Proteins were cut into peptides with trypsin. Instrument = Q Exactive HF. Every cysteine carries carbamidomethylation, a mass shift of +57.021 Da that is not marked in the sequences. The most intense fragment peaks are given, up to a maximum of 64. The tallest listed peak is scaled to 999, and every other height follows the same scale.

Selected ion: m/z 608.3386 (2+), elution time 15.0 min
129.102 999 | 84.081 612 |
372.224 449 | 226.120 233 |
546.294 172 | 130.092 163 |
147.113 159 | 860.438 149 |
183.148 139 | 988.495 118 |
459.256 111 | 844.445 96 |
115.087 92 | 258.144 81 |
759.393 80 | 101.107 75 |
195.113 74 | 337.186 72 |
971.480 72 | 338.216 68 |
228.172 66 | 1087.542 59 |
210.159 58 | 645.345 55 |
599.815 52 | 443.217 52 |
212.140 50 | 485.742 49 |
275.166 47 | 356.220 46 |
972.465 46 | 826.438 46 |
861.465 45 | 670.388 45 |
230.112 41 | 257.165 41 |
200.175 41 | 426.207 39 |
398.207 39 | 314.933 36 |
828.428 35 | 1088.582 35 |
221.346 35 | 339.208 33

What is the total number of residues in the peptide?
Length: 11 residues.

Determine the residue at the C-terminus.
Lysine (K)

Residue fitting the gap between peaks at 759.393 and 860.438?
The observed gap, 101.045, agrees with the residue mass of threonine (T), 101.048.

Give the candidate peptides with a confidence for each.
KVQTNVSSPQK
Reliability: 99%

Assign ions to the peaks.
imm(K-17) = 84.081, a1 = 101.107, y1-18 = 129.102, y1 = 147.113, a2 = 200.175, b2-18 = 210.159, internal PQ = 226.120, b2 = 228.172, internal QT = 230.112, y2-17 = 258.144, y2 = 275.166, b3-18 = 338.216, b3-17 = 339.208, y3 = 372.224, y4 = 459.256, y9-18^2+ = 485.742, y5 = 546.294, prec-17^2+ = 599.815, y6 = 645.345, b6 = 670.388, y7 = 759.393, b8-18 = 826.438, b8 = 844.445, y8 = 860.438, y9-17 = 971.480, y9 = 988.495

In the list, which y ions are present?
y1, y2, y3, y4, y5, y6, y7, y8 and y9.

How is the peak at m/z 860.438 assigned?
The peak at m/z 860.438 is assigned to y8, which represents the last 8 residues (TNVSSPQK), charge 1+.